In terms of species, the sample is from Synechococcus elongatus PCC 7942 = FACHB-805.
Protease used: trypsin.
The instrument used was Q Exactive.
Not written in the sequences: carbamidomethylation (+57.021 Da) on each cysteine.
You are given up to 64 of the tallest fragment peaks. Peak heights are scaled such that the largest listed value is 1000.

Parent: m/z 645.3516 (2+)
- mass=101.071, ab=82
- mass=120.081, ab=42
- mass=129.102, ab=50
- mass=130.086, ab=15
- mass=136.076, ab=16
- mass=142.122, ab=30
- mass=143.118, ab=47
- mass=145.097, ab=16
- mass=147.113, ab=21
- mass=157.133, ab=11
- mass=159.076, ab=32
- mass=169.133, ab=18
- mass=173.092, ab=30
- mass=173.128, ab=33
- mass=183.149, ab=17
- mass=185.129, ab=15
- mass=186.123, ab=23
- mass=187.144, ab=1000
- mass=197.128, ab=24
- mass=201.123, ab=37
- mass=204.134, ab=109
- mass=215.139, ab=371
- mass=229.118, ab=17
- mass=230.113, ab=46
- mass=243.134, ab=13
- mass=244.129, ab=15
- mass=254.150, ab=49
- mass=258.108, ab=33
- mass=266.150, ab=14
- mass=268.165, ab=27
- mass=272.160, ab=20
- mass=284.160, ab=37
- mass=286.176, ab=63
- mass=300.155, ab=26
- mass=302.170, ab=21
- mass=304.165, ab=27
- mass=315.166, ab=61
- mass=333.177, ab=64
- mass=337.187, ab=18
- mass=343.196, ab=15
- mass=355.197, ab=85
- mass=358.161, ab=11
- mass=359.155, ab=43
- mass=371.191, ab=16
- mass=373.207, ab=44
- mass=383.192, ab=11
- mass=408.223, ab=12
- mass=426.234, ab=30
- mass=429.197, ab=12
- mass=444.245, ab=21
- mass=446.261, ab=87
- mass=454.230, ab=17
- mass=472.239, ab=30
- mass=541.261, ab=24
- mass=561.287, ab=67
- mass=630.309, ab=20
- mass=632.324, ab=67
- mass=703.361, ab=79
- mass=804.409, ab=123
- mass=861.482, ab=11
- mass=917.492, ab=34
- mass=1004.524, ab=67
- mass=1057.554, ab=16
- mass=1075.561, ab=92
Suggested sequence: TLASLTAADLEGK
Confidence in the match: 99%
Modified residues: none
Elemental formula: C55H96N14O21
Error: +0.9 ppm
Cleavages seen: 11 of 12
Order not shown by the fragments: T1-L2
Peak labels: [(147.113, "y1"), (204.134, "y2"), (333.177, "y3"), (446.261, "y4"), (561.287, "y5"), (632.324, "y6"), (703.361, "y7"), (804.409, "y8"), (917.492, "y9"), (1004.524, "y10"), (1075.561, "y11"), (215.139, "b2"), (286.176, "b3"), (373.207, "b4"), (129.102, "y1-H2O"), (130.086, "y1-NH3"), (186.123, "y2-H2O"), (315.166, "y3-H2O"), (1057.554, "y11-H2O"), (197.128, "b2-H2O"), (268.165, "b3-H2O"), (355.197, "b4-H2O"), (187.144, "a2"), (145.097, "int. TA-CO"), (157.133, "int. LA-CO"), (159.076, "int. AS"), (173.092, "int. TA"), (173.128, "int. SL-CO"), (185.129, "int. LA"), (201.123, "int. SL"), (229.118, "int. DL"), (243.134, "int. LE"), (244.129, "int. TAA"), (254.150, "int. LAS-H2O"), (258.108, "int. AAD"), (272.160, "int. LAS"), (284.160, "int. SLT-H2O"), (300.155, "int. ADL"), (302.170, "int. SLT"), (358.161, "int. DLE"), (359.155, "int. TAAD"), (371.191, "int. AADL"), (429.197, "int. ADLE")]